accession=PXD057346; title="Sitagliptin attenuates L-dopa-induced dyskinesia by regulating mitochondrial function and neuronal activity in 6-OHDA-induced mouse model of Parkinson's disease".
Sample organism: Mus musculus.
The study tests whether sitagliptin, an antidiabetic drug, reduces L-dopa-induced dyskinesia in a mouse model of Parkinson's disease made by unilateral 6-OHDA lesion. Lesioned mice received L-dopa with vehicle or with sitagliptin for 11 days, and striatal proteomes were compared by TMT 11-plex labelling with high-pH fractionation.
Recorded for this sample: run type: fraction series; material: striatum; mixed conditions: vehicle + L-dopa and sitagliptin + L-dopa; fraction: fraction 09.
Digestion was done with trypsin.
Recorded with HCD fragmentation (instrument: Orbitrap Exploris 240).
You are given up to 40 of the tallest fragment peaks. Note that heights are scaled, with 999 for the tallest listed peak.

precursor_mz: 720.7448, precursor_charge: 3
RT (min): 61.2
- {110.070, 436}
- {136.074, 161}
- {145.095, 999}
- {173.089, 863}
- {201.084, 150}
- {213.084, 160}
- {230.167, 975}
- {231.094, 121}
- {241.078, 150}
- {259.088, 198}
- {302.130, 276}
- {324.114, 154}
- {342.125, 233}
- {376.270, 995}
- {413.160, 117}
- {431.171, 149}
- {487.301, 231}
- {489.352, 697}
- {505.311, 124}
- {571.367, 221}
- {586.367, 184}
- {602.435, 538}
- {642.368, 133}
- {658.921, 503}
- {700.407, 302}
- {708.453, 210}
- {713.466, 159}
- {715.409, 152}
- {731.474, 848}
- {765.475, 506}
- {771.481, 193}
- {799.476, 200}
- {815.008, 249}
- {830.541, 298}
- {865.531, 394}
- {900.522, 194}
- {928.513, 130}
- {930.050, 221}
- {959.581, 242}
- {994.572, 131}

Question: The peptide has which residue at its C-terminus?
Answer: Lysine, K.

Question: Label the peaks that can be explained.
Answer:
145.095: a2
376.270: y1
230.167: intact tag
173.089: b2
731.474: y4
489.352: y2
602.435: y3
765.475: y9++
658.921: y7++
865.531: y11++
700.407: int NVK(tmt)E
830.541: y5
302.130: b3
815.008: y10++
959.581: y6
487.301: int K(tmt)E
571.367: int NVK(tmt)
930.050: y12++
708.453: y8++
259.088: int EE
586.367: int VK(tmt)E
213.084: int ET-H2O
713.466: y4-H2O
715.409: int K(tmt)EVE
201.084: int AE
241.078: int EE-H2O
431.171: b4
994.572: y13++
231.094: int ET
413.160: b4-H2O

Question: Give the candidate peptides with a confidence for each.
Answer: TAEETVNVK(tmt)EVEIIK(tmt) [confident]

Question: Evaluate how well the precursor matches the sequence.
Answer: From the calculated m/z, 720.7558, an error of -15.2 ppm follows.

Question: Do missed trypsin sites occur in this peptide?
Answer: Missed after K9; count 1.

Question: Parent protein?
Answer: WD repeat-containing protein 47 (Wdr47, Q8CGF6), residues 2 to 16.